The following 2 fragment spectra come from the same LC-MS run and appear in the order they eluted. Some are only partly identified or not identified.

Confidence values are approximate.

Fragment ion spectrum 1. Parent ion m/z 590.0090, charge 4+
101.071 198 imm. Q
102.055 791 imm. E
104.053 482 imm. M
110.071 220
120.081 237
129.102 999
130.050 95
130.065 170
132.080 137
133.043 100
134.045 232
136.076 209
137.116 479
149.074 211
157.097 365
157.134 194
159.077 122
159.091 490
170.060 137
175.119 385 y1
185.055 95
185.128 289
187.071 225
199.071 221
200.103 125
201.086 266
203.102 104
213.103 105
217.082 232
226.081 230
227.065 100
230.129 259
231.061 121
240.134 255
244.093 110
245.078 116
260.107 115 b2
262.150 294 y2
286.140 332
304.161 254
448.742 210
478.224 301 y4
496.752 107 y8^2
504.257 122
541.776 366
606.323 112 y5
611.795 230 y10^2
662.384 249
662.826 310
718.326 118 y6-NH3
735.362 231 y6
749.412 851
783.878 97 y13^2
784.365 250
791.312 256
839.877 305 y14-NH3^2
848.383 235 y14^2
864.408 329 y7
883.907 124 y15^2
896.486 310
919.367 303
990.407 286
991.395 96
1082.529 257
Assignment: MQN(deam)DTAENETTEKEEKSESR
Estimated probability: 75%
Alternative assignments: MQNDTAENETTEKEEKSESR as its M+1 isotope (15%)
Source protein: Caldesmon (CALD1, Q05682)

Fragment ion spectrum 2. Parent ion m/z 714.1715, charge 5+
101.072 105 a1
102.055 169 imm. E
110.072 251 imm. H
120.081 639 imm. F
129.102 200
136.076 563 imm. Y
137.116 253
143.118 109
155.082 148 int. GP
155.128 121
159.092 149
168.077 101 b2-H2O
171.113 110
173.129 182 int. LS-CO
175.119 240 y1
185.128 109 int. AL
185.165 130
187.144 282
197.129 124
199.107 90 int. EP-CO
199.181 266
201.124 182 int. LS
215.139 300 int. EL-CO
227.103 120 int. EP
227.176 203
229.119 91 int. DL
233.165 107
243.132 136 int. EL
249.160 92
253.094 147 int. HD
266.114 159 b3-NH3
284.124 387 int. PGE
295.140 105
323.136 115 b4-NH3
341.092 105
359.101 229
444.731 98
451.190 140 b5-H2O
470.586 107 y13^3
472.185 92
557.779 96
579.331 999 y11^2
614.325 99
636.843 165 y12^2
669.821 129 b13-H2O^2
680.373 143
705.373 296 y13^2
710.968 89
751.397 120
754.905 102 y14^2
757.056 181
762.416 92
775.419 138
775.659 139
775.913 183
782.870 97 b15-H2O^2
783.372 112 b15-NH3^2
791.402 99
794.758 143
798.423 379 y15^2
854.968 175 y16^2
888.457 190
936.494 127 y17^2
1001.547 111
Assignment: QGPGEPPPRPDLDPELYLSVHDPAGALQAAFRR
Estimated probability: 90%
Alternative assignments: nothing close
Elemental formula: C159H244N46O48
Share of listed intensity explained: 61%
Bond coverage: 8 of 32
Source protein: Tapasin (TAPBP, O15533)

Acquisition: The biological source of the sample is Homo sapiens. Sample details: material: breast tumour tissue (FFPE) spiked with super-SILAC mix. Protein digestion was performed with trypsin. MS/MS fragmentation: HCD.